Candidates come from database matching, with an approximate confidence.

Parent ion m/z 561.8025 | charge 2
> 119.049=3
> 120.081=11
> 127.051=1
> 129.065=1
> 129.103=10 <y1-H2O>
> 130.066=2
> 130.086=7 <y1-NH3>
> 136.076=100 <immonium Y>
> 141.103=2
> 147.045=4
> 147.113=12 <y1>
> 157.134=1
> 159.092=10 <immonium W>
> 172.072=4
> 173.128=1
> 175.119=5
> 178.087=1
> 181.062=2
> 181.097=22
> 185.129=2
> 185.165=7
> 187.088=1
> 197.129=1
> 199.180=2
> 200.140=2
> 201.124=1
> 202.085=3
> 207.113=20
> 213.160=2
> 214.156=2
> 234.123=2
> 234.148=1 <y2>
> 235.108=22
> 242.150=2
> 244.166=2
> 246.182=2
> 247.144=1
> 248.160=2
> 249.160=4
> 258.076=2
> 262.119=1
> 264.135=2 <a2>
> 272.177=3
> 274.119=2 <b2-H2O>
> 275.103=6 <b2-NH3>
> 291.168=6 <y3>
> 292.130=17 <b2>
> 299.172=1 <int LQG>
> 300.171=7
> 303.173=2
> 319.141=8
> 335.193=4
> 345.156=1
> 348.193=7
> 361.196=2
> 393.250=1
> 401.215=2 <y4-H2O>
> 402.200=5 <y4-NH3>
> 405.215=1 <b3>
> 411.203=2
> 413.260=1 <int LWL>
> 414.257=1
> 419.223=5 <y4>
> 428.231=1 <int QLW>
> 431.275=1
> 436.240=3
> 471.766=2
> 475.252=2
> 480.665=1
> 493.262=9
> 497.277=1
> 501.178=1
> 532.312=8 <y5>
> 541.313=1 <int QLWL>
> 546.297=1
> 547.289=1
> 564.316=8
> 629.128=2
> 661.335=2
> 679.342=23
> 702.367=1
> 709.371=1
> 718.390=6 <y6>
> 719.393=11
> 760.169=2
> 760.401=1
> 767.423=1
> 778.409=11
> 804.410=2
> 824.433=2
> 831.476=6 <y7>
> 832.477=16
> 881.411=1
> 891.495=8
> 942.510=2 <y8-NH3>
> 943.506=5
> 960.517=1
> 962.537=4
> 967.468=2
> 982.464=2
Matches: {"YQLWLQGSK": "very high, 99%"}
PTMs: none
Molecular formula: C53H79N13O14
Theoretical neutral mass: 1121.5869 Da
Error: +3.1 ppm
Intensity explained: 40%
Backbone bonds with an ion: 7 of 8
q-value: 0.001
Neutral mass: 1121.590 Da
Specificity: one end was not made by the enzyme
Order not shown by the fragments: Y1-Q2

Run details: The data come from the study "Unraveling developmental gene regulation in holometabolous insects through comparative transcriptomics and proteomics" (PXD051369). Taxon: Bombyx mori. Sample details: material: whole animal; time: egg, freshly laid (white); stage: egg. Peptides were generated by digestion with trypsin. Instrument: Orbitrap Exploris 480, HCD.